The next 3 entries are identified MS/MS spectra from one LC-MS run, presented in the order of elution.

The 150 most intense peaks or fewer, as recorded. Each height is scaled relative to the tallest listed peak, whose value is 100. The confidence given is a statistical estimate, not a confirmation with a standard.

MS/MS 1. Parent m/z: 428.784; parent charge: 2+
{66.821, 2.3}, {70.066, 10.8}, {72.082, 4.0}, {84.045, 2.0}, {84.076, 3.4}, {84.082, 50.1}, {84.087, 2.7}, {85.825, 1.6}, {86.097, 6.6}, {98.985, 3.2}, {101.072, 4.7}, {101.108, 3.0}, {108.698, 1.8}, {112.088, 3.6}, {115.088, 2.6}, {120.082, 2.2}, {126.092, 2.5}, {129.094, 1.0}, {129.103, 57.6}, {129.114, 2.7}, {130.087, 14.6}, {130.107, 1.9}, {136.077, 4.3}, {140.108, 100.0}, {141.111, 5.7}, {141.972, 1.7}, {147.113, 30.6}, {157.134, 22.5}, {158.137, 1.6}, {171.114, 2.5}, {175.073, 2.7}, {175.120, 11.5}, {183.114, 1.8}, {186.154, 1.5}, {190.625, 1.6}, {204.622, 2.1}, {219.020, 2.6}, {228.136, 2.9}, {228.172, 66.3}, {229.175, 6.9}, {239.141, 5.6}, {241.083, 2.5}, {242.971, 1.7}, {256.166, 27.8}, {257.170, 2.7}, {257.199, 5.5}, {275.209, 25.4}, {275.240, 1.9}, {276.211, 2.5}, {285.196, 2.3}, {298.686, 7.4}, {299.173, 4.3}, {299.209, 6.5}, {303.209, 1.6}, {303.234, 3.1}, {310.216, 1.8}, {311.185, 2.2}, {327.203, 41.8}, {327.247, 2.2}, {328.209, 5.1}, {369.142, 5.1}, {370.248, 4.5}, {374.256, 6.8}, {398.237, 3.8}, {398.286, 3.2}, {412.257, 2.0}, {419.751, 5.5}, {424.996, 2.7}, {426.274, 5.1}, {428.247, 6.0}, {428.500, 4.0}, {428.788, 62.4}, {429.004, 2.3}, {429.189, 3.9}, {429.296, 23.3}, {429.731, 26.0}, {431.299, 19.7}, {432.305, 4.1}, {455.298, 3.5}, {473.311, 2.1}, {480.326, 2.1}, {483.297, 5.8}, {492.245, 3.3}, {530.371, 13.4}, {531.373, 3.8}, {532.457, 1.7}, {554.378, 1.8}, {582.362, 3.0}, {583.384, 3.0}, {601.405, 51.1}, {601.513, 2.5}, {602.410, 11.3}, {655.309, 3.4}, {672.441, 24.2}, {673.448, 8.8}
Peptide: K[Propionyl]AAVGVKK (fairly high)
Formula: C39H73N11O10; Share of listed intensity explained: 64%
Annotated peaks: a2 228.172, precursor^2 428.788, y1-H2O 129.103, y6 601.405, Imm-K-NH3 84.082, b3 327.203, y1 147.113, b2 256.166, y2 275.209, y7 672.441, a1 157.134, y4 431.299, y1-NH3 130.087, y5 530.371, y6 M+1 602.410, y7 M+1 673.448, a2 M+1 229.175, a3 299.209, b5 483.297, b2-NH3 239.141, y2-H2O 257.199, b3 M+1 328.209, b4 426.274, int(AAVG) 299.173, y4 M+1 432.305, Imm-V 72.082, y5 M+1 531.373, a5 455.298, b6 582.362, Imm-K 101.108, int(AVG) 228.136, b2 M+1 257.170, y2 M+1 276.211, int(AV) 171.114, y1-H2O M+1 130.107, a1 M+1 158.137

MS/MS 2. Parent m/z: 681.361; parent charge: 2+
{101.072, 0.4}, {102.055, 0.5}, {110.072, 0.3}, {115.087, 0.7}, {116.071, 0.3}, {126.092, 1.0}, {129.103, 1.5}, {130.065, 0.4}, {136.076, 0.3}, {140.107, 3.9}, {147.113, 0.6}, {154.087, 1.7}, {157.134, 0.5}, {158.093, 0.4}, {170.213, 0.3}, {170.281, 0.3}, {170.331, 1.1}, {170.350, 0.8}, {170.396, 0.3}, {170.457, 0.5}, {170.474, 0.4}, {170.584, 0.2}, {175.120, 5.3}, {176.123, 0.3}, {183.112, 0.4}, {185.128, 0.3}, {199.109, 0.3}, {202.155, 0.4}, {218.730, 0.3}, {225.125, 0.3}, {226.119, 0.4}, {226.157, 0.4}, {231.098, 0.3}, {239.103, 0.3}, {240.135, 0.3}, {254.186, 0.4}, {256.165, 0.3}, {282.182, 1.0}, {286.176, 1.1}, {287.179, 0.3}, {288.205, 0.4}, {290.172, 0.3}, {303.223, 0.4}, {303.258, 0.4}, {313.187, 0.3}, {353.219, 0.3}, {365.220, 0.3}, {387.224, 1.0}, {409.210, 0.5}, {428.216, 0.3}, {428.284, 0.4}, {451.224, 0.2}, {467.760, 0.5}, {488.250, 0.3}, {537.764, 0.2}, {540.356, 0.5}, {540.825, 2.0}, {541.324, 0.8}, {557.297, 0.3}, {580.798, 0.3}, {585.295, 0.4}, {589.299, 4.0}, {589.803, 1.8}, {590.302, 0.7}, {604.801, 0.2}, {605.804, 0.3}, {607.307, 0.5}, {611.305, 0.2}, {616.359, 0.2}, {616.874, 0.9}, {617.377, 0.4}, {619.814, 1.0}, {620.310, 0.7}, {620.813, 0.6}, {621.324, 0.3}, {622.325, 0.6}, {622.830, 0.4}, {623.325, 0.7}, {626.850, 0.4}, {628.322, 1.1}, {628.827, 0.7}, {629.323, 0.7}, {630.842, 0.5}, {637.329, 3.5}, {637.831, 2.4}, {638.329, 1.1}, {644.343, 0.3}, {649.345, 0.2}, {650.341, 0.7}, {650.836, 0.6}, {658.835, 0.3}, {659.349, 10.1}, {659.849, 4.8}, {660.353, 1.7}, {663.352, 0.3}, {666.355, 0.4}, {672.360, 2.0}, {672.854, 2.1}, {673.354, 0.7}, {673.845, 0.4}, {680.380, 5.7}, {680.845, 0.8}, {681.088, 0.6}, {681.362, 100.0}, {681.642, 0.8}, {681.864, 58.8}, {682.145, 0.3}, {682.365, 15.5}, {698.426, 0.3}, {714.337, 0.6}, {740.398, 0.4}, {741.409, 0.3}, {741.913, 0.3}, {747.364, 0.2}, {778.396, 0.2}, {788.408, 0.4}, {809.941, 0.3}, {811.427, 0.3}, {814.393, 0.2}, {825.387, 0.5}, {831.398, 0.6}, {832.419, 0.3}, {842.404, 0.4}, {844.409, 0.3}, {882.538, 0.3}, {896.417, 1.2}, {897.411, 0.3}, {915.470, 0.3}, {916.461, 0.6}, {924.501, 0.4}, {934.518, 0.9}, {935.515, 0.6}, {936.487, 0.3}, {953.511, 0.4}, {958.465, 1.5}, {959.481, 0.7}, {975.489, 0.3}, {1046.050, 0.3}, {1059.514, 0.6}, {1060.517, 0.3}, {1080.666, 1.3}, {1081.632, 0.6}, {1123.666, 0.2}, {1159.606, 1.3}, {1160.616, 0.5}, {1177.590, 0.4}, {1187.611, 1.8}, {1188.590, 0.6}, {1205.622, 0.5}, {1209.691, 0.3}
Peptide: K[Propionyl]QDPPVTHDLR (fairly high)
Formula: C59H96N18O19; Share of listed intensity explained: 70%
Annotated peaks: precursor^2 681.362, precursor^2 M+1 681.864, precursor^2 M+2 682.365, y1 175.120, y10^2 589.299, precursor-NH3^2 672.854, precursor-H2O^2 672.360, b10 1187.611, y10^2 M+1 589.803, y10-H2O 1159.606, y8 934.518, b8 959.481, precursor-NH3^2 M+1 673.354, y10^2 M+2 590.302, y5-H2O 623.325, y8 M+1 935.515, b5 622.325, int(DPPV) 409.210, a1 157.134, y10-H2O M+1 1160.616, y8^2 467.760, y2 288.205, y1-NH3 158.093, y6 740.398, Imm-Q 101.072, y10 1177.590, b10-H2O^2 585.295, b2 313.187, y10-NH3^2 580.798, Imm-H 110.072, int(PVTHDL) 663.352, y1 M+1 176.123, b3 428.216, b9^2 537.764

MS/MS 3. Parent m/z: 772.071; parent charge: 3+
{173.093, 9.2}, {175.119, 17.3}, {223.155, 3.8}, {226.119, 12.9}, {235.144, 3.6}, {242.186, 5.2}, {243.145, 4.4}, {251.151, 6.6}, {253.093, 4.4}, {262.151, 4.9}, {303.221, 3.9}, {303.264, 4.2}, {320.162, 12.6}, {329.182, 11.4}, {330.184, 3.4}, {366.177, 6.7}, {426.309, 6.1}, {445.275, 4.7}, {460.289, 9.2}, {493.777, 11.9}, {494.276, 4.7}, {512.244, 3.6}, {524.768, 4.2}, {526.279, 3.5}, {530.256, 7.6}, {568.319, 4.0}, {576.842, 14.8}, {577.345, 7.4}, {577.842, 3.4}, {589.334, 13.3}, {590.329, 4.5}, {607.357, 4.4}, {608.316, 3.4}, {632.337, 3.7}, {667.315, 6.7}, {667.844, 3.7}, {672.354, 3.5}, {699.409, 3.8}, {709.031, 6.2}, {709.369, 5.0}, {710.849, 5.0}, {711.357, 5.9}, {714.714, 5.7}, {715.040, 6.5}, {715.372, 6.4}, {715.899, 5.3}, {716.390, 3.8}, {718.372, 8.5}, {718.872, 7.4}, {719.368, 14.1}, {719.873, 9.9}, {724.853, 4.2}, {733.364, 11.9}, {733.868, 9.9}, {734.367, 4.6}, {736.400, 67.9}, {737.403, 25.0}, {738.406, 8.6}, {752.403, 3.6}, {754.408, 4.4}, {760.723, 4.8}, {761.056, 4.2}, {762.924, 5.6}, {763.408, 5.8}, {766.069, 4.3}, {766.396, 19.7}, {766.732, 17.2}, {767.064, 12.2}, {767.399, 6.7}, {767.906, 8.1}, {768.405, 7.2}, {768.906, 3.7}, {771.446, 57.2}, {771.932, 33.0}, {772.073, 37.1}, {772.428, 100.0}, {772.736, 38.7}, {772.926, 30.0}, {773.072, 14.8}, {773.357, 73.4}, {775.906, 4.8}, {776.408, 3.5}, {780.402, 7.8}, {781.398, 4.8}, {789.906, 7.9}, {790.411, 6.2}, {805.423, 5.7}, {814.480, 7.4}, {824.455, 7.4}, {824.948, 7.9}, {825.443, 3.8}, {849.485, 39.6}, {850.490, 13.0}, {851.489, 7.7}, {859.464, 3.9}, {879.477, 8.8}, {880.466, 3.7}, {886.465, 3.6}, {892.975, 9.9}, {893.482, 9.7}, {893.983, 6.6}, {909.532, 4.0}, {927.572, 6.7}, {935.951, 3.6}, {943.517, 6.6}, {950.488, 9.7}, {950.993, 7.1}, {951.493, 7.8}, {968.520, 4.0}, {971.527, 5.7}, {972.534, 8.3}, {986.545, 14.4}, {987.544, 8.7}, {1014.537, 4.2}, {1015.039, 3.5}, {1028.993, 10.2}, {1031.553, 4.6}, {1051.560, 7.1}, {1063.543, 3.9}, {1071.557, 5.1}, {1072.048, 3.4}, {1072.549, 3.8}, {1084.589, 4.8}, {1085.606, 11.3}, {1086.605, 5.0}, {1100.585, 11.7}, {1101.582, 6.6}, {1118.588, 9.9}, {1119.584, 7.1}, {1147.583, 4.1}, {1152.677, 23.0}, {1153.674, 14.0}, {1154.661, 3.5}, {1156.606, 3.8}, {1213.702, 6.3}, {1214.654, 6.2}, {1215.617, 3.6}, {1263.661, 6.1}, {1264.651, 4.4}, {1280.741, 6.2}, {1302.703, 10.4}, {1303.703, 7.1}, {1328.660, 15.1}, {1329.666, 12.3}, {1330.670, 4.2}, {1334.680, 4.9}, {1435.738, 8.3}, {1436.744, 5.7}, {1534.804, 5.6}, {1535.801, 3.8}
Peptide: TANKDHLVTAYNHLFETK[Propionyl]R (fairly high)
Formula: C103H160N30O31; Share of listed intensity explained: 46%
Annotated peaks: y5 736.400, y6 849.485, precursor^3 772.073, y5 M+1 737.403, precursor-NH3^3 766.396, y1 175.119, precursor-NH3^3 M+1 766.732, b12 1328.660, y7 986.545, y5-NH3 719.368, y4 589.334, y6 M+1 850.490, b12 M+1 1329.666, precursor-NH3^3 M+2 767.064, b13^2 733.364, y7^2 493.777, y8 1100.585, b13^2 M+1 733.868, y14^2 892.975, y15^2 950.488, y14^2 M+1 893.482, b2 173.093, y3 460.289, b8 879.477, y7 M+1 987.544, y5 M+2 738.406, y11^2 718.372, y11 1435.738, y12^2 767.906, b14^2 789.906, y15^2 M+2 951.493, b7 780.402, y6 M+2 851.489, b5 530.256, y11^2 M+1 718.872, y13^2 824.455, y12^2 M+1 768.405, b10 1051.560, y15^2 M+1 950.993, precursor-NH3^3 M+3 767.399, int(DHL) 366.177, b6 667.315, y14^2 M+2 893.983, y8 M+1 1101.582, int(HL) 251.151, b14^2 M+1 790.411, y9 1263.661, y17^3 714.714, y11 M+1 1436.744, y12 1534.804, y17^2 1071.557, y10 1334.680, int(KDHL) 494.276, b13^2 M+2 734.367, int(NK) 243.145, int(DH) 253.093, precursor-H2O^3 766.069, b13-NH3^2 724.853, b12 M+2 1330.670, y16^2 1014.537, y7-H2O 968.520, int(HL-CO) 223.155, y12 M+1 1535.801, y10^2 667.844, y12^2 M+2 768.906, y9^2 632.337, b5-H2O 512.244, a7 752.403, b10^2 526.279, y16^2 M+1 1015.039

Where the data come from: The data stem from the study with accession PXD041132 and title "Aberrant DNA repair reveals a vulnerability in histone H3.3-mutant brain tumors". Sample source (organism): Homo sapiens. Recorded for this sample: strain: U2OS; material: cells (histone gel bands from total extract). Digestion enzyme: trypsin. Note that the data were acquired on Q Exactive HF with HCD fragmentation.